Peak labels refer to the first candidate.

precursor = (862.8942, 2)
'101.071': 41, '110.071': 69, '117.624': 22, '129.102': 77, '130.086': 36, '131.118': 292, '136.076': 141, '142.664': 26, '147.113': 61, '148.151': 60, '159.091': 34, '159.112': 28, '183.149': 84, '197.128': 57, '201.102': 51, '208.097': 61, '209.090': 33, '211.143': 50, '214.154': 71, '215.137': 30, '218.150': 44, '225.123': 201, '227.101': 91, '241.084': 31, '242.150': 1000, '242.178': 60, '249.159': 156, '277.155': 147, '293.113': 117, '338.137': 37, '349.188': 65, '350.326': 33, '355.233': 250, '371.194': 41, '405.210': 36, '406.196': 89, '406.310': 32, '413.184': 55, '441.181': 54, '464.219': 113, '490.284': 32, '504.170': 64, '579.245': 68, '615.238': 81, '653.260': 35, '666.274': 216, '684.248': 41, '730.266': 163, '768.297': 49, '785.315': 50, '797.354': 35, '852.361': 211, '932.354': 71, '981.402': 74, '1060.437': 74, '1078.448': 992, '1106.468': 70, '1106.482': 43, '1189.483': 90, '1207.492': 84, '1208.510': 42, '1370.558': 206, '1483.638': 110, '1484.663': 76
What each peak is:
* 242.15 = b2
* 1078.45 = y9
* 355.23 = b3
* 666.27 = y6
* 852.36 = y7
* 1370.56 = y11
* 225.12 = b2-NH3
* 730.27 = int. PEWSDD
* 249.16 = int. LY-CO
* 277.16 = int. LY
* 136.08 = imm. Y
* 293.11 = int. YE
* 464.22 = y4
* 1483.64 = y12
* 227.10 = int. EP
* 1189.48 = y10-H2O
* 406.20 = int. LYE
* 1207.49 = y10
* 615.24 = int. PEWSD
* 129.10 = y1-H2O
* 981.40 = y8
* 1060.44 = y9-H2O
* 214.15 = a2
* 579.25 = y5
* 349.19 = y3
* 504.17 = int. WSDD
* 147.11 = y1
* 413.18 = int. PEW
* 218.15 = y2
* 101.07 = imm. Q
* 130.09 = y1-NH3
* 405.21 = int. QLY
* 797.35 = y13-H2O^2
* 159.09 = imm. W
* 209.09 = int. EP-H2O
Putative peptide: LQLYEPEWSDDMAK [0.99]
Formula: C77H113N17O26S; Share of listed intensity explained: 77%; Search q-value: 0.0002; Residues whose order the peaks leave open: L1-Q2

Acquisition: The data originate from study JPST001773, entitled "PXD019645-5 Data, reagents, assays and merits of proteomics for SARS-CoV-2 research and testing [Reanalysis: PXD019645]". Deep-scale proteomes of cell line models used in SARS-CoV-2 research (Calu-3, Caco-2, ACE2-transfected A549, Vero E6) and proteome changes upon viral infection of Vero E6 cells, reanalysed here. Peptides were produced with trypsin as the protease. Measured on Orbitrap Fusion Lumos.